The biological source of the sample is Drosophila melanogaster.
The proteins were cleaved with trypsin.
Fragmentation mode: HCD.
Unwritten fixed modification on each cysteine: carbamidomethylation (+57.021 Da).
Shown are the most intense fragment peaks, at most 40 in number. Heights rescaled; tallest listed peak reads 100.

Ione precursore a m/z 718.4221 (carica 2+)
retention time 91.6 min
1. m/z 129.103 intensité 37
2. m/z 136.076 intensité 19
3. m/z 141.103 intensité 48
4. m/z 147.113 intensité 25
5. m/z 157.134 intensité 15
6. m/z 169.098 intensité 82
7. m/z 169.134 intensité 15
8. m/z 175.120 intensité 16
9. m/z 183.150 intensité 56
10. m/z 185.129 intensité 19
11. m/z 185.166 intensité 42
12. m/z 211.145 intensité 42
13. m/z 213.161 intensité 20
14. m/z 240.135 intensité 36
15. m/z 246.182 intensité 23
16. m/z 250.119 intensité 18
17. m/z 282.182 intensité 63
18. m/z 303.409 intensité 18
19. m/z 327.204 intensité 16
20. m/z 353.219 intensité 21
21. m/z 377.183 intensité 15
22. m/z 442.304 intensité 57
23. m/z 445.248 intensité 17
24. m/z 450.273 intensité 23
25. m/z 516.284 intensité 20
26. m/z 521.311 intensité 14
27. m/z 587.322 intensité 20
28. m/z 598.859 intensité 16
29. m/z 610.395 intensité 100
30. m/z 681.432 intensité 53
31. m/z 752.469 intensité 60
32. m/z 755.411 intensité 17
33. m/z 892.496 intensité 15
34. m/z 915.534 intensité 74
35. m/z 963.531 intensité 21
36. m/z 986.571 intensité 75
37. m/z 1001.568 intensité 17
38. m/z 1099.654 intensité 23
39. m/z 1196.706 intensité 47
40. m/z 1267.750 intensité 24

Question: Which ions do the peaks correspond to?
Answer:
147.11: y1 +K
246.18: y2 +V
442.30: y4 +PV
610.40: y6 +PA
681.43: y7 +A
752.47: y8 +A
915.53: y9 +Y
986.57: y10 +A
1099.65: y11 +L
1196.71: y12 +P
598.86: y12++
1267.75: y13 +A
169.10: b2 +AP
240.14: b3 +A
450.27: b5 +PL
521.31: b6 +A
755.41: b8 +YA
129.10: y1-H2O
141.10: a2
157.13: LA-CO internal
183.15: PL-CO internal
185.13: LA internal
211.15: PL internal
282.18: APL internal
353.22: APLA internal
377.18: AYAA internal
445.25: PLAY internal
516.28: PLAYA internal
587.32: PLAYAA internal
136.08: imm. Y

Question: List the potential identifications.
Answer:
1) APAPLAYAAPAPVVK	99%

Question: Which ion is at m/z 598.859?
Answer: The ion y12++ gives the peak at m/z 598.859; it corresponds to the last 12 residues (PLAYAAPAPVVK), charge 2+.

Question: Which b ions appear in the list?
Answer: b2, b3, b5, b6 and b8.